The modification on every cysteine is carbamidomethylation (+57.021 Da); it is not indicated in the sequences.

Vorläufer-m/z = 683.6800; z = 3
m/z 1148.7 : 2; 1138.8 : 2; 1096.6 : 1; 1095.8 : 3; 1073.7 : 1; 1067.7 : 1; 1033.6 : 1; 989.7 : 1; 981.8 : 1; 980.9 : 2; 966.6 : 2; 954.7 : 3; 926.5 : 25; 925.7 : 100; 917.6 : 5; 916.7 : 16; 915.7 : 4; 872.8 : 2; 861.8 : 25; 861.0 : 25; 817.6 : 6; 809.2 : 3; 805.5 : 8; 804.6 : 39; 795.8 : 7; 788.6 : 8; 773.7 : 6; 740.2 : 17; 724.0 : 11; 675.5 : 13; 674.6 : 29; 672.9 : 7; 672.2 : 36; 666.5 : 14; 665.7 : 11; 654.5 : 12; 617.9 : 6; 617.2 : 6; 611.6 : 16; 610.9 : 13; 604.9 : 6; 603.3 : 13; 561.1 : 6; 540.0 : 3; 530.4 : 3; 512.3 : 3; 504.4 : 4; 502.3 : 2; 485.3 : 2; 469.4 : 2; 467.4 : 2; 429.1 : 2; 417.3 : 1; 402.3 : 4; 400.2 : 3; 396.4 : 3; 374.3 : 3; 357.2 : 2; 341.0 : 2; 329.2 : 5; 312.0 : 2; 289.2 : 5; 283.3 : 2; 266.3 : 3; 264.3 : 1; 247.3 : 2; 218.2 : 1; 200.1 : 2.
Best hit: AQEIEQETR[+10.0083]HDVVAFTR[+10.0083] 0.99
Formula: C74[13C]12H137N19[15N]8O30 | Monoisotopic mass: 2048.0190 Da | Matched intensity: 52% | Bonds covered: 11 of 16 | Residues the ladder does not order: A1-Q2, Q6-E7, R9-H10, F15-R17
Ions assigned: 504.4: y4; 603.3: y5 +V; 817.6: y7 +DV; 561.1: y9++ +R[+10.0083]H; 611.6: y10++ +T; 740.2: y12++ +QE; 804.6: y13++ +E; 861.0: y14++ +I; 925.7: y15++ +E; 329.2: b3 +AQE; 674.6: b11++; 724.0: b12++ +V; 809.2: b14++ +VA; 916.7: y15-H2O++; 665.7: b11-H2O++ or b11-NH3++

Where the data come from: Derived from Staphylococcus aureus subsp. aureus str. Newman. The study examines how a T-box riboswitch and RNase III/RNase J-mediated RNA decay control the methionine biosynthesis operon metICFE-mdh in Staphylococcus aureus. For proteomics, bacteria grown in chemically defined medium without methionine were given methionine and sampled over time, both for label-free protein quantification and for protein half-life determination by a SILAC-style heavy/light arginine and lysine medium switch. Recorded for this sample: strain: Newman; material: cells; medium: chemically defined medium without methionine; treatment: methionine addition after methionine deprivation; dose: 10 mM methionine. For digestion, trypsin was used. Fragment m/z values are accurate only to about 0.5.